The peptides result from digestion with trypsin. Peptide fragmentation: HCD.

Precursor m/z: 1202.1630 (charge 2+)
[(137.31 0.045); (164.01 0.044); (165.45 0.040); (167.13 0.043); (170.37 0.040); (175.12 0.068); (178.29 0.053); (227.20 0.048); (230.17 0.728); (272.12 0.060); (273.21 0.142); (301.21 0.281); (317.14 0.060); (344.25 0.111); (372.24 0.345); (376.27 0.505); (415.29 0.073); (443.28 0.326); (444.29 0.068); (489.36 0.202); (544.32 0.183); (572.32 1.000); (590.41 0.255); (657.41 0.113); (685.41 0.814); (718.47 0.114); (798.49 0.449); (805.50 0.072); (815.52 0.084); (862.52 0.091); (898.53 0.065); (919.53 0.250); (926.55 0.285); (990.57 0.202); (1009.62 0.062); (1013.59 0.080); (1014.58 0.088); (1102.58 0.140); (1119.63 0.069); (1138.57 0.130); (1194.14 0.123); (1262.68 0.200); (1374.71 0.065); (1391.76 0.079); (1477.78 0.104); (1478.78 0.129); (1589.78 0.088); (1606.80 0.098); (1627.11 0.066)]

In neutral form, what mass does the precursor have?
Neutral mass = 2 × (m/z − 1.00728) = 2402.311 Da.

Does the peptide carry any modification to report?
Yes, as follows: a TMT 6/10/11-plex tag on the N-terminus and a TMT 6/10/11-plex tag on K20.

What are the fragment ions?
376.27 y1 +K[+229.1629], 489.36 y2 +L, 590.41 y3 +T, 718.47 y4 +Q, 805.50 y5 +S, 862.52 y6 +G, 919.53 y7 +G, 990.57 y8 +A, 1262.68 y11 +GSQ, 1477.78 y13 +SQ, 301.21 b1 +[+229.1629]-A, 372.24 b2 +A, 443.28 b3 +A, 572.32 b4 +E, 685.41 b5 +L, 798.49 b6 +L, 926.55 b7 +Q, 1013.59 b8 +S, 273.21 a1, 344.25 a2, 415.29 a3, 544.32 a4, 272.12 int. AAE, 230.17 whole tag, 1014.58 b8 iso1, 1478.78 y13 iso1

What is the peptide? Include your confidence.
[+229.1629]-AAAELLQSQGSQAGGSQTLK[+229.1629], 99%

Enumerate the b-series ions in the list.
b1, b2, b3, b4, b5, b6, b7 and b8.

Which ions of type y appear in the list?
y1, y2, y3, y4, y5, y6, y7, y8, y11 and y13.